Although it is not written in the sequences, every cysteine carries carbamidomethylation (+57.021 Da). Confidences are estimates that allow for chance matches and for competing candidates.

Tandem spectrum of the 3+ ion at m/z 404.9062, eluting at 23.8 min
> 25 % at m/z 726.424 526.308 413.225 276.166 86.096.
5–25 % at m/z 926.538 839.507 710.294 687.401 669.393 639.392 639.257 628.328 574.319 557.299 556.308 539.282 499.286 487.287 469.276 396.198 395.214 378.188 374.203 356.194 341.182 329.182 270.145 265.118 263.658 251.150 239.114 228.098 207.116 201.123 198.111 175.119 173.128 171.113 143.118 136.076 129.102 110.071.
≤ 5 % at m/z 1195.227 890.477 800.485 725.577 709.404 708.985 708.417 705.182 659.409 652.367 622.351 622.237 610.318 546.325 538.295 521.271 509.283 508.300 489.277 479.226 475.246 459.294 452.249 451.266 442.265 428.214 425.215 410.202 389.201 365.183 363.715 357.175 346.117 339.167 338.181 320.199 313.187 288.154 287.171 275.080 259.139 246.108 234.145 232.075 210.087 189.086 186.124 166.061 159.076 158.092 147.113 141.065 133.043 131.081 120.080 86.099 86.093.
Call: KGTSISIIHTR 0.99
Monoisotopic mass: 1211.6986 Da
Mass error: -1.5 ppm
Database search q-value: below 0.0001
Precursor neutral mass: 1211.697 Da
Order taken from the database: K1-G2
Explained peaks: 413.225 [y3], 526.308 [y4], 86.096 [imm(L/I)], 726.424 [y6], 276.166 [y2], 207.116 [y3++], 639.392 [y5], 175.119 [y1], 110.071 [imm(H)], 173.128 [int. SI-CO], 228.098 [int. GTS-H2O], 574.319 [b6], 263.658 [y4++], 687.401 [b7], 556.308 [b6-H2O], 469.276 [b9++], 395.214 [y3-H2O], 839.507 [y7], 251.150 [int. IH], 374.203 [b4], 487.287 [b5], 926.538 [y8], 239.114 [int. HT], 356.194 [b4-H2O], 201.123 [int. SI], 198.111 [y3-H2O++], 669.393 [b7-H2O], 396.198 [y3-NH3], 270.145 [b3-NH3], 363.715 [y6++], 287.171 [b3], 131.081 [int. GT-CO], 159.076 [int. GT], 659.409 [a7], 186.124 [b2], 246.108 [int. GTS], 158.092 [y1-NH3], 508.300 [y4-H2O], 546.325 [a6], 509.283 [y4-NH3], 357.175 [b4-NH3], 141.065 [int. GT-H2O], 459.294 [a5], 708.417 [y6-H2O], 709.404 [y6-NH3], 451.266 [int. SIIH], 320.199 [y5++], 288.154 [int. SIS], 800.485 [b8], 189.086 [int. TS], 389.201 [int. TSIS], 259.139 [y2-NH3]

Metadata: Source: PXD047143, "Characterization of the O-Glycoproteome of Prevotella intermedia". Taxon: Prevotella intermedia ATCC 25611 = DSM 20706. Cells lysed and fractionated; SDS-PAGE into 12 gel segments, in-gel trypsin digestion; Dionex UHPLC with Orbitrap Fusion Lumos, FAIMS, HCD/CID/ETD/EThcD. Conditions of this sample: strain: ATCC 25611. The protease used was trypsin. Spectrometer: Orbitrap Fusion Lumos.